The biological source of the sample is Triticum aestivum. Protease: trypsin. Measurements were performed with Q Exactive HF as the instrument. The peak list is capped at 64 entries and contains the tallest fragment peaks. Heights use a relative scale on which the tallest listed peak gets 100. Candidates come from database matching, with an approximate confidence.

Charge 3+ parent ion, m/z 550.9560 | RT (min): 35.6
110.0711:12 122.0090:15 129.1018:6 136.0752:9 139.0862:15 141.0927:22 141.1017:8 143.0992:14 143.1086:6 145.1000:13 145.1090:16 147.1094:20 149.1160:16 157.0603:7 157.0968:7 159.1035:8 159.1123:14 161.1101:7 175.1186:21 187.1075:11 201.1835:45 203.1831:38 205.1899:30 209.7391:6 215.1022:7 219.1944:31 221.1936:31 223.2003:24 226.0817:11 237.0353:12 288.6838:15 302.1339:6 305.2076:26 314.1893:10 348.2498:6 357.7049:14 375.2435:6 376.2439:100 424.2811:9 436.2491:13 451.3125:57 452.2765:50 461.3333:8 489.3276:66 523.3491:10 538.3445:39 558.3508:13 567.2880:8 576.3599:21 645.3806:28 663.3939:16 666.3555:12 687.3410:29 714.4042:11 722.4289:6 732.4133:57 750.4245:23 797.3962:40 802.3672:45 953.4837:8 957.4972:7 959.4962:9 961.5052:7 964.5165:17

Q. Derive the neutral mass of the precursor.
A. It is 1649.846 Da, since (m/z − 1.00728) × 3 gives that value.

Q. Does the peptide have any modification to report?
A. Yes. Modification list: an iTRAQ 8-plex tag on the N-terminus, methylthio (MMTS) blocking on C8 and an iTRAQ 8-plex tag on K10.

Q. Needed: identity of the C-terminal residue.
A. That is lysine (K).

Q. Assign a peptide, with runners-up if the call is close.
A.
1. (+304.21)-AISSSVDC(+45.99)SK(+304.21) 0.90

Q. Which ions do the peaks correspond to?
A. 376.2439 is b1, 489.3276 is b2, 732.4133 is b5-H2O, 451.3125 is y1, 802.3672 is y4, 538.3445 is y2, 687.3410 is y3, 645.3806 is b4-H2O, 305.2076 is tag ion, 750.4245 is b5, 576.3599 is b3, 964.5165 is b7, 663.3939 is b4, 159.1123 is int. SV-CO, 558.3508 is b3-H2O, 237.0353 is int. C(+45.99)S, 187.1075 is int. SV, 461.3333 is a2, 215.1022 is int. VD, 722.4289 is a5, 348.2498 is a1, 302.1339 is int. SVD

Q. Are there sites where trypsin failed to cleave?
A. Zero.